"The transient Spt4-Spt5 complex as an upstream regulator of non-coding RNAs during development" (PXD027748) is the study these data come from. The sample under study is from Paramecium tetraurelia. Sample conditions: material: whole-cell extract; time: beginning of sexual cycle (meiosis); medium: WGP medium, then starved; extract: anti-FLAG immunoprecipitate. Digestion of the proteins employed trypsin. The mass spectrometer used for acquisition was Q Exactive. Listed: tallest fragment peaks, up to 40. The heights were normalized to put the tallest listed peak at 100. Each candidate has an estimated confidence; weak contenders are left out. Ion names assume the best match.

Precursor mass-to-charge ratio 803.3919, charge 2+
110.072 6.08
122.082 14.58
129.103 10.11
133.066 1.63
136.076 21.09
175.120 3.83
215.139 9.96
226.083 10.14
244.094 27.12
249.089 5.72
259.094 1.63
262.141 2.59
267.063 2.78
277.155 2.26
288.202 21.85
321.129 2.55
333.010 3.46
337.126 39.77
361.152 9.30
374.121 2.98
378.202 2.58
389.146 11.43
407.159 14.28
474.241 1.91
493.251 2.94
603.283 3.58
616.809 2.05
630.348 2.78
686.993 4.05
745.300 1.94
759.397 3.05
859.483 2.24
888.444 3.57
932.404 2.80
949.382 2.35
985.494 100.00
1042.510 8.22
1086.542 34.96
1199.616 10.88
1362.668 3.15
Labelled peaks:
ion	m/z
y1	175.120
y2	288.202
y5	630.348
y6	759.397
y7	888.444
y8	985.494
y8²⁺	493.251
y9	1086.542
y10	1199.616
y11	1362.668
b2	244.094
b3	407.159
b2-H2O	226.083
b3-H2O	389.146
b5-H2O	603.283
internal-LT	215.139
internal-EE	259.094
internal-YL	277.155
internal-YLT	378.202
Y immonium	136.076
Proposed peptide: ENYLTPEEINDLR
Est. probability: 0.99
Intensity explained: 70%; Observed mass: 1604.769 Da